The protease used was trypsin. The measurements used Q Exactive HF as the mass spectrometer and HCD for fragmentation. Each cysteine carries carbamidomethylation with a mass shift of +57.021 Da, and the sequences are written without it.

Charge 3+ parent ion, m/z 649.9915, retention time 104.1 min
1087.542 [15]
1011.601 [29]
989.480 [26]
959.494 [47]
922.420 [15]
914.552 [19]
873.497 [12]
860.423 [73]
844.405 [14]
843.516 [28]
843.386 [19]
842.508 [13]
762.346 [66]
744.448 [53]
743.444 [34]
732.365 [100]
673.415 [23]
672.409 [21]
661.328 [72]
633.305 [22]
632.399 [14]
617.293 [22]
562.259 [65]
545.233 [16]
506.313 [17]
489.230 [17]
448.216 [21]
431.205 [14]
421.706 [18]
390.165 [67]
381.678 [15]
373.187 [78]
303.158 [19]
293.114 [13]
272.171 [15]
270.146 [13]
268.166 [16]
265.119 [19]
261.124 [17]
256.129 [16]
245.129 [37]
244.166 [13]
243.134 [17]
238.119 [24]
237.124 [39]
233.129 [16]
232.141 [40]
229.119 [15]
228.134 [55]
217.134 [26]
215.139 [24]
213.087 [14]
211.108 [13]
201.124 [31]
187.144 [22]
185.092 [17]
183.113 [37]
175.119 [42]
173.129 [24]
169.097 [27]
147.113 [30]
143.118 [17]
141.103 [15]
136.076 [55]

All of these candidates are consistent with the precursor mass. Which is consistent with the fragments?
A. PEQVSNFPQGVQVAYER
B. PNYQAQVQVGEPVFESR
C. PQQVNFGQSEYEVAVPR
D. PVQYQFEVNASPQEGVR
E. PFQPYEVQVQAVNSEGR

PFQPYEVQVQAVNSEGR (E). Count the b and y ions that match: 1 for A, 1 for B, 2 for C, 1 for D and 14 for E.

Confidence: confident, 99%
What each peak is:
y1	175.119
y2	232.141
y4	448.216
y5	562.259
y6	661.328
y7	732.365
y8	860.423
y9	959.494
y10	1087.542
b2	245.129
b3	373.187
b5	633.305
b6	762.346
b8	989.480
y5-NH3	545.233
y8-H2O²⁺	421.706
a2	217.134
internal-EV-CO	201.124
internal-EV-H2O	211.108
internal-VQ	228.134
internal-EV	229.119
internal-PY-CO	233.129
internal-PY	261.124
internal-YE-CO	265.119
internal-YE	293.114
internal-PYE	390.165
internal-PYEVQ	617.293
Imm-Y	136.076